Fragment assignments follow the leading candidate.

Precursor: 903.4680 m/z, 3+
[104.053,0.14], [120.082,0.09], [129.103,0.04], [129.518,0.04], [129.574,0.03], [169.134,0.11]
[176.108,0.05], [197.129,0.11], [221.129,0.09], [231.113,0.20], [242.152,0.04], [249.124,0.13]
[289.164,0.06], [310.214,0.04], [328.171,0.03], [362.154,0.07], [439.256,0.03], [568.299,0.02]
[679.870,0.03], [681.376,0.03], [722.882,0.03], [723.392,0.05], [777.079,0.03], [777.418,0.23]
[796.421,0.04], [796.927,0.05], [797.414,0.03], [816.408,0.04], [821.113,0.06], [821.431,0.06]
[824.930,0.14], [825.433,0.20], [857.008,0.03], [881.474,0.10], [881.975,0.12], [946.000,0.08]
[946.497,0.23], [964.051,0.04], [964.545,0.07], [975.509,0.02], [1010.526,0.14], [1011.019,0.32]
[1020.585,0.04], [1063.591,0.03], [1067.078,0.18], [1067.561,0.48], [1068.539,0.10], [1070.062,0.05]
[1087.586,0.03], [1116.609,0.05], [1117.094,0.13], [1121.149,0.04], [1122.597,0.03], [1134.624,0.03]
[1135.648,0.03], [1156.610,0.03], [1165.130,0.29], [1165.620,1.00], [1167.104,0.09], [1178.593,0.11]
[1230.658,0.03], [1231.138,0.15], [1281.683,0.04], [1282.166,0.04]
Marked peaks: 289.164 -> y2+ +NR, 722.882 -> y12++, 796.421 -> y13++ +F, 824.930 -> y14++ +G, 881.474 -> y15++ +L, 946.000 -> y16++ +E, 1010.526 -> y17++ +E, 1067.078 -> y18++ +L, 1116.609 -> y19++ +V, 1165.130 -> y20++ +P, 777.079 -> y20+++, 1230.658 -> y21++ +M, 249.124 -> b2+ +FT, 816.408 -> y14-NH3++, 1156.610 -> y20-NH3++, 231.113 -> b2-H2O+, 362.154 -> b3-H2O+, 221.129 -> a2+, 310.214 -> PVL internal, 328.171 -> MPV internal, 439.256 -> PVLE internal, 568.299 -> PVLEE internal, 104.053 -> imm. M, 120.082 -> imm. F, 796.927 -> y13++ 13C, 825.433 -> y14++ 13C, 881.975 -> y15++ 13C
Plausible peptides:
  FTMPVLEELGFSPERIIMSLENR, 0.90
Formula: C121H194N30O36S2
Theoretical neutral mass: 2707.3713 Da
Error: +4.0 ppm
Backbone bonds with an ion: 11 of 22
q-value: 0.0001

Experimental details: The sample originates from Desulfofundulus sp. TPOSR. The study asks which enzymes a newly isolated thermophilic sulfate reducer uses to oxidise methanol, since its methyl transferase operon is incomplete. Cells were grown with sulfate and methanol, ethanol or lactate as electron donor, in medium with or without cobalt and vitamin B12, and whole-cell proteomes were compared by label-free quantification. Proteins were subjected to digestion with trypsin. Instrument: Orbitrap Exploris 480 (fragmentation by HCD).